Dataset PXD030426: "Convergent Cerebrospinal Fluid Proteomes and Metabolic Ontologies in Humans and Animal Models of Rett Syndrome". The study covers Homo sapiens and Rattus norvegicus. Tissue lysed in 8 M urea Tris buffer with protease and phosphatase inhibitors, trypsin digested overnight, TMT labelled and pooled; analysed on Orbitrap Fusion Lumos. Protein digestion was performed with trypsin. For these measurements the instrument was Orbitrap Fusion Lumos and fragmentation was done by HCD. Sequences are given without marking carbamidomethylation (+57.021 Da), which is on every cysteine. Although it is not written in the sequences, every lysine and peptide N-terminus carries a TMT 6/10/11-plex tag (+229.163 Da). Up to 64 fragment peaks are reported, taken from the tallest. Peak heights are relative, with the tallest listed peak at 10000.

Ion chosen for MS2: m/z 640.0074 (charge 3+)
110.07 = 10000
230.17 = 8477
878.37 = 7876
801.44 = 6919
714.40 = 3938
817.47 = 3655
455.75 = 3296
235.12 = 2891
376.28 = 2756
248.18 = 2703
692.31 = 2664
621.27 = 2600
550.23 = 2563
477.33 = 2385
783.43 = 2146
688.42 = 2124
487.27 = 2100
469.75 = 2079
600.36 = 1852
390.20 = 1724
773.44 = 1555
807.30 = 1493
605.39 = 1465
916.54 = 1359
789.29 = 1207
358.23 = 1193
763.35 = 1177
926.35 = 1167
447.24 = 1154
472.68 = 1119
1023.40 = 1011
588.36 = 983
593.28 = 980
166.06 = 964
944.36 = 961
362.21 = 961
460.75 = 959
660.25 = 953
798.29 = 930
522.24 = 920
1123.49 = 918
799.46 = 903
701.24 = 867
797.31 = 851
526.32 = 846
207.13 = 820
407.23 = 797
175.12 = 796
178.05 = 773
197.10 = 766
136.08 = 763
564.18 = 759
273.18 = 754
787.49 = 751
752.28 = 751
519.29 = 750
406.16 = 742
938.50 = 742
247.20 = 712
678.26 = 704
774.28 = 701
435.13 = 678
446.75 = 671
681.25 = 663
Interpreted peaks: 376.28 is y1, 477.33 is y2, 605.39 is y3, 358.23 is b1, 487.27 is b2, 600.36 is b3, 714.40 is b4, 801.44 is b5, 938.50 is b6, 469.75 is b6++, 519.29 is b7++, 588.36 is y3-NH3, 688.42 is y4-CH4SO, 817.47 is y5-CH4SO, 916.54 is y6-CH4SO, 783.43 is b5-H2O, 460.75 is b6-H2O++, 773.44 is a5, 110.07 is immonium H, 230.17 is whole tag
Putative peptide: QEINSHVEM[+15.9949]QTK (confidence 0.99)
Modifications: oxidation on M9; Theoretical neutral mass: 1917.0032 Da; Error: -1.5 ppm; Intensity explained: 50%; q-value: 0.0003; From protein: Thyroxine-binding globulin (SERPINA7, P05543); Position in protein: 171-182; Taxon: Homo sapiens; Stretches of unproven order: E8-M9